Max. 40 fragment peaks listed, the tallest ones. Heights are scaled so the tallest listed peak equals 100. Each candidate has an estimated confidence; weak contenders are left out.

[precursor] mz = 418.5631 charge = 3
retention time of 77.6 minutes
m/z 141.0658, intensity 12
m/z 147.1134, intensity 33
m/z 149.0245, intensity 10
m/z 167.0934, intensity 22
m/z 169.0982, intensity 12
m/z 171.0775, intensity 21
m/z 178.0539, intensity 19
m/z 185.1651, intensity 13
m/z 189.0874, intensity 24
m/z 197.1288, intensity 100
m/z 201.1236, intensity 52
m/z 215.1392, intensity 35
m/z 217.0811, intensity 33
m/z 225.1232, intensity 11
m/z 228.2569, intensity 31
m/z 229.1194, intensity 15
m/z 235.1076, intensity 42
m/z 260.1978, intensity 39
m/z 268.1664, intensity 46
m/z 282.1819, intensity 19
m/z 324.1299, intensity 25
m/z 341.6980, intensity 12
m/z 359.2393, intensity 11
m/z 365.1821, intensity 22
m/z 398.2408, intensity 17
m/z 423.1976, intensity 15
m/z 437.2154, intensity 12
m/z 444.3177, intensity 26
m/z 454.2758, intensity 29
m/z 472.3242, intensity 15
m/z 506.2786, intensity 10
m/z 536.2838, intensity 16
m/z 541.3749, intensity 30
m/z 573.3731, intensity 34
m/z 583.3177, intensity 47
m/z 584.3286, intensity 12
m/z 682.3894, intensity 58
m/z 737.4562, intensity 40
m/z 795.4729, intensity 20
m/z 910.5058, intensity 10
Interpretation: ELTDLVEH[+57.0215]LK [0.90]
Formula: C55H92N14O19 | Mass error: +0.9 ppm | Observed mass: 1252.667 Da | Order not fixed by the main ion series: E1-L2
Explained peaks:
  147.1134 y_1
  215.1392 a_2
  225.1232 b_2-H2O
  260.1978 y_2
  341.6980 y_5²⁺
  398.2408 y_6²⁺
  423.1976 int(VEH[+57.0215])
  437.2154 int(EH[+57.0215]L)
  454.2758 y_3
  506.2786 y_8²⁺
  536.2838 int(LVEH[+57.0215])
  583.3177 y_4
  682.3894 y_5
  795.4729 y_6
  910.5058 y_7

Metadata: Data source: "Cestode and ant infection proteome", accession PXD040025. Species sampled: Temnothorax nylanderi. The protease used was trypsin. Instrument: Q Exactive HF, HCD.